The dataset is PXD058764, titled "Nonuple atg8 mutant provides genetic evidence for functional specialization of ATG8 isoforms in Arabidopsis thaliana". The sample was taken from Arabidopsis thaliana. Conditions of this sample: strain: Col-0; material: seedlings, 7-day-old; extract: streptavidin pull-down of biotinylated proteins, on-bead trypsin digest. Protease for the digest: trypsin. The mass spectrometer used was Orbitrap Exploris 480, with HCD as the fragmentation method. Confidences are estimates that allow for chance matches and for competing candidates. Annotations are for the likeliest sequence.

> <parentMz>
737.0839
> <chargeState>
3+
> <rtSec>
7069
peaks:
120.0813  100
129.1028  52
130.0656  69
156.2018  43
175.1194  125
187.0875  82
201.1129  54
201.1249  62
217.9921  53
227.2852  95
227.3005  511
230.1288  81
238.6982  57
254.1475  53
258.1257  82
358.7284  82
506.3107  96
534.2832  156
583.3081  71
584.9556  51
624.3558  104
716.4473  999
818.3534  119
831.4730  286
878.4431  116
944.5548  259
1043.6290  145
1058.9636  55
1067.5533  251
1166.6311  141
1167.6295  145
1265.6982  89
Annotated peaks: 175.1194: y1 | 506.3107: y4 | 716.4473: y6 | 358.7284: y6^2 | 831.4730: y7 | 944.5548: y8 | 1043.6290: y9 | 624.3558: b5 | 1067.5533: b9 | 534.2832: b9^2 | 1166.6311: b10 | 1265.6982: b11 | 120.0813: immonium F | 1167.6295: b10 13C
Sequences that fit:
* IPHLYLQSDVVLDPLLAFR (prob. 90%)
Error: -0.4 ppm
Intensity explained: 64%
Backbone bonds with an ion: 8 of 18
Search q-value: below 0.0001
Neutral mass: 2208.230 Da
Order not fixed by the main ion series: I1-Y5, L6-D9, P14-L15, L16-F18